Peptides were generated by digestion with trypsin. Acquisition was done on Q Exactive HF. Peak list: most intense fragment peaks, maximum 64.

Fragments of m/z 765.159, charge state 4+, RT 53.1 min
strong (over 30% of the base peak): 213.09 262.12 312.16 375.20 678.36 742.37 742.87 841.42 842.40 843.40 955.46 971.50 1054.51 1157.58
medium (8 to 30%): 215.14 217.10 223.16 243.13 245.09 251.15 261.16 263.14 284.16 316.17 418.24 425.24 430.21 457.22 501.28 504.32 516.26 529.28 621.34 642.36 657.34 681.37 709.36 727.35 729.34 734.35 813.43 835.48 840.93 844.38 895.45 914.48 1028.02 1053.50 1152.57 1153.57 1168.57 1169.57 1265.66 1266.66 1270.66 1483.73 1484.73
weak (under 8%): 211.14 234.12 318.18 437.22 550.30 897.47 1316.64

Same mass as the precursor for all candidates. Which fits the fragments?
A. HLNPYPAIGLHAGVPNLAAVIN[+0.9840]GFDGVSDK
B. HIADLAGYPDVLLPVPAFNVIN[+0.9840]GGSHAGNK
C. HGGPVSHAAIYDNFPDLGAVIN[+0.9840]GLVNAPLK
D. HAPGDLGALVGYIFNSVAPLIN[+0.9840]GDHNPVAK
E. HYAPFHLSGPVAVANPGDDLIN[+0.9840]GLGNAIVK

Option B: HIADLAGYPDVLLPVPAFNVIN[+0.9840]GGSHAGNK. Matched fragment ions of the b and y series: 2 for A, 17 for B, 1 for C, 3 for D and 0 for E.

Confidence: 95%
Fragment annotation:
ion	m/z
a2	223.16
b2	251.15
y2	261.16
internal PDV	312.16
internal PAF	316.17
y3	318.18
internal PDVL	425.24
internal PAFN	430.21
b4	437.22
internal PAFNV	529.28
b5	550.30
b6	621.34
internal PAFNVI	642.36
b7	678.36
y8	727.35
y15^2	742.37
y15^2 13C	742.87
a8	813.43
b8	841.42
y10	955.46
b10	1053.50
b11	1152.57
y12	1168.57
y12 13C	1169.57
b12	1265.66
b25^2	1266.66
y15	1483.73
y15 13C	1484.73